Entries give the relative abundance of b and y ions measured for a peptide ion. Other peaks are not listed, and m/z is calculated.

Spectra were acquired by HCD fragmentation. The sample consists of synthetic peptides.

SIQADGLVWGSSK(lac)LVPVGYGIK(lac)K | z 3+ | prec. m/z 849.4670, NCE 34
147.11	3	y1
201.12	8	b2
329.18	10	b3
347.23	16	y2
400.22	3	b4
460.31	3	y3
467.27	14	y8²⁺
515.25	2	b5
516.81	3	y9²⁺
517.33	11	y4
572.27	3	b6
680.40	6	y5
685.35	7	b7
737.42	29	y6
784.42	8	b8
836.49	7	y7
881.99	1	y15²⁺
933.54	100	y8
970.50	5	b9
1027.52	2	b10
1032.61	16	y9
1114.55	2	b11
1145.69	7	y10
1201.58	3	b12
1345.81	1	y11
1401.70	2	b13
1432.84	2	y12
1576.89	1	y14

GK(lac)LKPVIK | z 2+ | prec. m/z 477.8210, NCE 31
147.11	100	y1
258.14	56	b2
260.20	22	y2
348.23	2	b6²⁺
359.27	3	y3
371.23	28	b3
449.31	4	y7²⁺
456.32	34	y4
499.32	5	b4
584.41	10	y5
596.38	5	b5
695.45	31	b6
697.50	39	y6
808.53	8	b7

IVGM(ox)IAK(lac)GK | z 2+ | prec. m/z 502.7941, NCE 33
147.11	48	y1
204.13	14	y2
213.16	27	b2
270.18	11	b3
368.21	3	y6²⁺
396.72	2	y7²⁺
404.25	29	y3
417.22	6	b4
446.25	5	y8²⁺
475.29	45	y4
588.37	18	y5
735.41	7	y6
792.43	100	y7
891.50	20	y8

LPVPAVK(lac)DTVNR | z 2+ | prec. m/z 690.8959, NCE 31
175.12	34	y1
211.14	70	b2
289.16	4	y2
310.21	23	b3
388.23	1	y3
487.77	2	y8²⁺
489.28	15	y4
536.29	81	y9²⁺
577.37	1	b6
585.83	6	y10²⁺
604.30	8	y5
634.35	8	y11²⁺
804.42	11	y6
892.51	3	b8
903.49	13	y7
974.53	9	y8
1071.58	100	y9
1092.63	1	b10
1170.65	15	y10
1267.70	2	y11

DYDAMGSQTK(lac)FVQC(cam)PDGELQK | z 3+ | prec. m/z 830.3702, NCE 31
138.09	1	y2²⁺
147.11	29	y1
275.17	15	y2
279.10	58	b2
388.26	26	y3
393.70	18	y7²⁺
394.12	63	b3
465.16	50	b4
517.30	4	y4
574.32	75	y5
596.20	15	b5
689.35	11	y6
740.26	7	b7
760.87	2	y12²⁺
786.40	100	y7
868.31	3	b8
969.36	13	b9
1012.97	5	y17²⁺
1106.01	1	y19²⁺
1169.48	6	b10
1172.00	1	b20²⁺
1316.55	6	b11
1415.61	1	b12

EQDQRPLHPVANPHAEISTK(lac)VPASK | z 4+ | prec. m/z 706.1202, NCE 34
147.11	15	y1
234.14	25	y2
268.16	4	y7³⁺
305.18	5	y3
402.23	100	y4
501.30	11	y5
502.75	19	b8²⁺
540.61	7	b14³⁺
564.29	5	b15³⁺
600.81	5	b10²⁺
607.30	17	b16³⁺
636.33	15	b11²⁺
657.30	3	b5
670.36	5	y12²⁺
693.35	33	b12²⁺
701.42	6	y6
718.89	5	y13²⁺
741.88	13	b13²⁺
802.47	8	y7
810.41	6	b14²⁺
811.43	6	y15²⁺
867.43	25	b7
889.50	25	y8
909.49	11	y17²⁺
966.99	6	b17²⁺
1002.58	11	y9
1004.49	41	b8
1061.03	17	b19²⁺
1131.63	12	y10
1202.66	16	y11

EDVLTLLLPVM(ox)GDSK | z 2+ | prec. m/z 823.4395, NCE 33
147.11	4	y1
234.14	7	y2
245.08	49	b2
344.15	38	b3
349.17	1	y3
406.19	9	y4
457.23	8	b4
553.23	18	y5
558.28	8	b5
652.30	4	y6
671.36	11	b6
749.35	100	y7
784.45	5	b7
862.43	46	y8
975.52	29	y9
1088.60	16	y10
1189.65	16	y11
1302.73	5	y12

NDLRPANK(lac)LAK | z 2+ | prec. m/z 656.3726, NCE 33
147.11	24	y1
218.15	32	y2
230.08	8	b2
331.23	7	y3
343.16	5	b3
407.25	2	y7²⁺
485.30	2	y8²⁺
491.26	46	b8²⁺
499.26	12	b4
531.35	3	y4
541.84	100	y9²⁺
547.80	5	b9²⁺
583.32	2	b10²⁺
599.35	2	y10²⁺
645.39	2	y5
667.35	3	b6
781.40	16	b7
813.48	21	y7
969.58	1	y8
981.51	36	b8
1094.60	23	b9
1165.63	23	b10

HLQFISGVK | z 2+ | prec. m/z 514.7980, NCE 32
147.11	28	y1
246.18	21	y2
251.15	1	b2
325.70	1	y6²⁺
379.21	12	b3
392.21	1	b7²⁺
441.75	1	b8²⁺
503.32	33	y5
526.28	3	b4
639.36	1	b5
650.39	100	y6
726.39	1	b6
783.41	1	b7